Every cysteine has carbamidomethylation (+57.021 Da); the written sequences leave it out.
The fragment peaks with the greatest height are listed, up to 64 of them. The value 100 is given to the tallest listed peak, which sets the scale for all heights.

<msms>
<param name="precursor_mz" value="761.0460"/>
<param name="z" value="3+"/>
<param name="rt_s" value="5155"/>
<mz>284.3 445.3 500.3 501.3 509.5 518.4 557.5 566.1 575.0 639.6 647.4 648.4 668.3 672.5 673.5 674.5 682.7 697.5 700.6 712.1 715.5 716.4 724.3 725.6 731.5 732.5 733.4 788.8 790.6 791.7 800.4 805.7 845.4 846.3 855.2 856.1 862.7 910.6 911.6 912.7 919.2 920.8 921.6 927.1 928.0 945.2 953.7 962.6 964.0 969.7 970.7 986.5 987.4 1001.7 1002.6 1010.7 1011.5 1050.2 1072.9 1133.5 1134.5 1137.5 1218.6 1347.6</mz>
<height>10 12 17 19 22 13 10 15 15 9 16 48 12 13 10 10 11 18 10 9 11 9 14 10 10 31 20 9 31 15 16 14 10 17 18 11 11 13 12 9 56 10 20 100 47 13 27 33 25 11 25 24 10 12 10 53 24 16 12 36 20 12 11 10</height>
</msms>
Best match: FNGGGHINHTIFWQNLSPNK (0.99)
Modifications: none
Chemical formula: C104H149N31O28
Monoisotopic mass: 2280.1188 Da
Error: -1.2 ppm
Share of listed intensity explained: 39%
Cleavages seen: 10 of 19
Protein: Superoxide dismutase [Mn], mitochondrial (Sod2, Q00637)
Protein positions: 83-102
Protein's organism: Drosophila melanogaster
Order taken from the database: F1-N2, G3-H9, P18-K20
Fragment annotation: 445.3 = y_4; 509.5 = b_10-H2O^2; 518.4 = b_10^2; 575.0 = b_11^2; 648.4 = b_12^2; 672.5 = y_6; 674.5 = y_11^2 or b_18^3; 732.5 = b_13-H2O^2; 800.4 = y_7; 805.7 = b_14^2; 862.7 = b_15^2; 919.2 = b_16^2; 953.7 = y_16^2 or b_17-H2O^2; 962.6 = b_17^2; 986.5 = y_8; 987.4 = y_8 M+1; 1010.7 = y_18^2; 1133.5 = y_9; 1134.5 = y_9 M+1; 1347.6 = y_11

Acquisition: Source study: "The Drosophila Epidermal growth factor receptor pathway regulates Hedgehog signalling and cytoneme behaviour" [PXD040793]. Source species: Drosophila melanogaster. Sample details: material: whole larvae; genotype: act-Gal4, Gal80ts > UAS-Ihog-RFP; treatment: RFP-Trap pull-down of Ihog-RFP; time: 18 h transgene expression; extract: RFP-Trap immunoprecipitate. The sample was digested using trypsin. MS instrument: LTQ Orbitrap Velos | fragmentation: CID. Fragment m/z values are accurate only to about 0.5.